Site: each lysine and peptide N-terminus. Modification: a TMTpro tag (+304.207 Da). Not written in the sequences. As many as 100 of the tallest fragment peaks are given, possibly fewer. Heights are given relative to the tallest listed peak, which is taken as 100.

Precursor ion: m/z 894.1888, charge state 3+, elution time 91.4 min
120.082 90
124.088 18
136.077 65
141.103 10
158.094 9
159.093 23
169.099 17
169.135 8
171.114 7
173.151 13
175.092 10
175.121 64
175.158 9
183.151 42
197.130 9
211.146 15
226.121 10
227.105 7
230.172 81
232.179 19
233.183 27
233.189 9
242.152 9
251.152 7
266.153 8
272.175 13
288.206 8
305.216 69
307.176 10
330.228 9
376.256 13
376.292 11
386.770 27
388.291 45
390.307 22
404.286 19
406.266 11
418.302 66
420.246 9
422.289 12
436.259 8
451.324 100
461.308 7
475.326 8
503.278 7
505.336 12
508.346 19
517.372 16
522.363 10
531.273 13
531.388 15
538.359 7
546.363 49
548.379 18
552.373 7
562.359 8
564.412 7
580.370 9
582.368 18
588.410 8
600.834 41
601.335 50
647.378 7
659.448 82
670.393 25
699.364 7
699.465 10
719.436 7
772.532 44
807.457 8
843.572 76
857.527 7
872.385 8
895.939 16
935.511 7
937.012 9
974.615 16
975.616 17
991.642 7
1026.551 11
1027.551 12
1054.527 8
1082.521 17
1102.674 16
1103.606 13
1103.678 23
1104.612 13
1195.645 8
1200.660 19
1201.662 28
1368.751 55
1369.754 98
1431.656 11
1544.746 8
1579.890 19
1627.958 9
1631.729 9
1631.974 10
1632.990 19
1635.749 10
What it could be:
1) IQLIAMQPIPAPPAQHPVLADR	confident, 99%
Modifications: only the fixed ones | Calculated mass: 2679.5219 Da | Precursor mass error: +8.5 ppm | Backbone bonds with an ion: 14 of 21 | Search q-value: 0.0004 | Stretches of unproven order: P8-I9, P10-A11, P13-A14, P17-D21
Matched peaks:
y1	175.12
y6	670.39
y7	807.46
y8	935.51
y10	1103.61
y11	1200.66
y11++	600.83
y13	1368.75
b1	418.30
b2	546.36
b3	659.45
b4	772.53
b5	843.57
b6	974.62
b7	1102.67
y1-NH3	158.09
a1	390.31
PAP internal	266.15
QPIP internal	436.26
PPAQH internal	531.27
whole tag	305.22
y11++ isotope	601.34
b6 isotope	975.62
y10 isotope	1104.61
y11 isotope	1201.66

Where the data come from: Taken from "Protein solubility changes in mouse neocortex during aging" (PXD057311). The biological material was derived from Mus musculus. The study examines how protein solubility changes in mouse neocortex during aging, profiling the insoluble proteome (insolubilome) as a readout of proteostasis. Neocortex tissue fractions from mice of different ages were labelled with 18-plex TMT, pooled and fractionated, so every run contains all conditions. Conditions of this sample: run type: fraction series; material: neocortex; fraction: basic pH fraction 30. For digestion, trypsin was used. Mass spectrometer: Orbitrap Exploris 480. Fragmentation method: HCD.